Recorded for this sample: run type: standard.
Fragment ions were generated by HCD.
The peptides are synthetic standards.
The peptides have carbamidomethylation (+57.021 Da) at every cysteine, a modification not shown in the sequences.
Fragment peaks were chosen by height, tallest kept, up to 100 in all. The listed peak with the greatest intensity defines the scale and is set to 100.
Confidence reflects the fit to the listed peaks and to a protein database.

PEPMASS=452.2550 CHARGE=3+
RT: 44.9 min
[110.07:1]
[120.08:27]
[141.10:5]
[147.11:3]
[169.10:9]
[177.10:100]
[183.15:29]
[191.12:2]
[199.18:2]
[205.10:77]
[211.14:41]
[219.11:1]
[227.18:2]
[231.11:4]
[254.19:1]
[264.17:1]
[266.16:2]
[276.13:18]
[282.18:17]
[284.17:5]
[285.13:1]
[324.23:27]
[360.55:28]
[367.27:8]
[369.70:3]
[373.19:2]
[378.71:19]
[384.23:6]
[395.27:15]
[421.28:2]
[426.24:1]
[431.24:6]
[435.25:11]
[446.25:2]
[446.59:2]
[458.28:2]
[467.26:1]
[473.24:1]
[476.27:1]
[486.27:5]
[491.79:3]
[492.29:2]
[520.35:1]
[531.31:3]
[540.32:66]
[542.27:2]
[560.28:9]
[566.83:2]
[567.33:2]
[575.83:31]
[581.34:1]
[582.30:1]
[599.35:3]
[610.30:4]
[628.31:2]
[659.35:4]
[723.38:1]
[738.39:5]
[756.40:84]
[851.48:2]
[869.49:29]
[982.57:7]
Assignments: 147.11 y1 | 284.17 y2 | 431.24 y3 | 560.28 y4 | 659.35 y5 | 756.40 y6 | 378.71 y6++ | 869.49 y7 | 435.25 y7++ | 982.57 y8 | 491.79 y8++ | 540.32 y9++ | 360.55 y9+++ | 575.83 y10++ | 384.23 y10+++ | 205.10 b2 | 276.13 b3 | 373.19 b4 | 486.27 b5 | 599.35 b6 | 266.16 y2-H2O | 542.27 y4-H2O | 738.39 y6-H2O | 369.70 y6-H2O++ | 851.48 y7-H2O | 426.24 y7-H2O++ | 531.31 y9-H2O++ | 566.83 y10-H2O++ | 581.34 b6-H2O | 177.10 a2 | 458.28 a5 | 446.25 precursor-H2O+++ | 141.10 internal AP-CO | 169.10 internal AP | 183.15 internal PI-CO | 191.12 internal FA-CO | 199.18 internal IL-CO | 211.14 internal PI | 219.11 internal FA | 227.18 internal IL | 282.18 internal API | 285.13 internal FH | 324.23 internal PIL | 395.27 internal APIL | 421.28 internal PILP | 473.24 internal PVEF | 520.35 internal PILPV | 610.30 internal PVEFH | 110.07 imm(H) | 120.08 imm(F) | 446.59 precursor-H2O+++ isotope | 567.33 y10-H2O++ isotope
Candidate: GFAPILPVEFHK 0.99
Calculated mass: 1353.7445 Da
Share of listed intensity explained: 97%
Cleavages seen: 10 of 11
Order not shown by the fragments: G1-F2